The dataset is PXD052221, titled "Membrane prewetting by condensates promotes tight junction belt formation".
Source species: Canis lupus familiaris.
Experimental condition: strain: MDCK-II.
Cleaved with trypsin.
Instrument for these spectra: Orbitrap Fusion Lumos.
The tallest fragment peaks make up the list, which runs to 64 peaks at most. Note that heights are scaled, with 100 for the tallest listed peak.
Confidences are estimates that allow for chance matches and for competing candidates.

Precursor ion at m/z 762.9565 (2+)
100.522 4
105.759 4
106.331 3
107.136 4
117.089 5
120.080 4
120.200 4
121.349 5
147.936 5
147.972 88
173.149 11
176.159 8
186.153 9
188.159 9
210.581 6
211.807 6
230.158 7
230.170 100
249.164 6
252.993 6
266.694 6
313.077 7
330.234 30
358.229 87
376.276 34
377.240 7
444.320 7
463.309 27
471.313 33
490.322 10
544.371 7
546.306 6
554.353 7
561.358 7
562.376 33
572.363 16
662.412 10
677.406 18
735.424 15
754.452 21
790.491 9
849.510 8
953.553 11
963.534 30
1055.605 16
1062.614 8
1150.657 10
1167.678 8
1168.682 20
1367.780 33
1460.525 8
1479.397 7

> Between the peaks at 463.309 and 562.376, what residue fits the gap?
For a gap of 99.067, the match is valine (V), with residue mass 99.068.

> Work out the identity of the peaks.
376.28 (y(1) +K[TMT6plex]), 463.31 (y(2) +S), 562.38 (y(3) +V), 677.41 (y(4) +D), 790.49 (y(5) +L), 953.55 (y(6) +Y), 1167.68 (y(8) +LT), 358.23 (b(1) +[TMT6plex]-Q), 471.31 (b(2) +L), 572.36 (b(3) +T), 735.42 (b(4) +Y), 963.53 (b(6) +LD), 1062.61 (b(7) +V), 1150.66 (y(8)-NH3), 554.35 (b(3)-H2O), 330.23 (a(1)), 544.37 (a(3)), 754.45 (precursor-NH3²⁺), 230.17 (cleaved tag)

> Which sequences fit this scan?
1. [TMT6plex]-QLTYLDVSK[TMT6plex] (99%)

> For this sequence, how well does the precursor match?
The error is +1.3 ppm relative to the theoretical m/z of 762.9555.

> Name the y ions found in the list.
y1, y2, y3, y4, y5, y6 and y8.

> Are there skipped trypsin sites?
It has none.

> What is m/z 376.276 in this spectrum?
The ion at m/z 376.276 is y(1), corresponding to the last residue (K), charge 1+.